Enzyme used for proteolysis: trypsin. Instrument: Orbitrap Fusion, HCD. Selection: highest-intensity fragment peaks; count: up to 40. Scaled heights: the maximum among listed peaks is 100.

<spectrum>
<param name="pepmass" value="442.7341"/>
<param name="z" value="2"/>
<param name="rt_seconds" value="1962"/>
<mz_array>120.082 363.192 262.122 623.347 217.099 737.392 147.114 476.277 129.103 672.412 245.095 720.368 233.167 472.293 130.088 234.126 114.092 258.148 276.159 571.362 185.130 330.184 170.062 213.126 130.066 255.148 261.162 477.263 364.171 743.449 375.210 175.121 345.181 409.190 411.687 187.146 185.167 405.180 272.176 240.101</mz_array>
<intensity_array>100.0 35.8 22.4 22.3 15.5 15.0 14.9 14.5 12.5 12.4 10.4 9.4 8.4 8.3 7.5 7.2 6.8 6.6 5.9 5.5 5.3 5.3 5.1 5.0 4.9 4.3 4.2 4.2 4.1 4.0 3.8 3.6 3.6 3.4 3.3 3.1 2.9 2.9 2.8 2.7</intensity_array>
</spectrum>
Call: FNFISEK [0.99]
Modified residues: none; Molecular formula: C42H61N9O12; Monoisotopic mass: 883.4440 Da; Explained intensity: 73%; Bonds covered: 6 of 6; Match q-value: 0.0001; Neutral mass: 883.454 Da; Order not shown by the fragments: none
Interpreted peaks: 120.082 imm(F), 129.103 y1-H2O+, 130.088 y1-NH3+, 147.114 y1+, 233.167 internal FI-CO, 234.126 a2+, 245.095 b2-NH3+, 258.148 y2-H2O+, 261.162 internal FI, 262.122 b2+, 276.159 y2+, 345.181 y3-H2O+, 363.192 y3+, 375.210 internal NFI, 409.190 b3+, 476.277 y4+, 623.347 y5+, 720.368 y6-NH3+, 737.392 y6+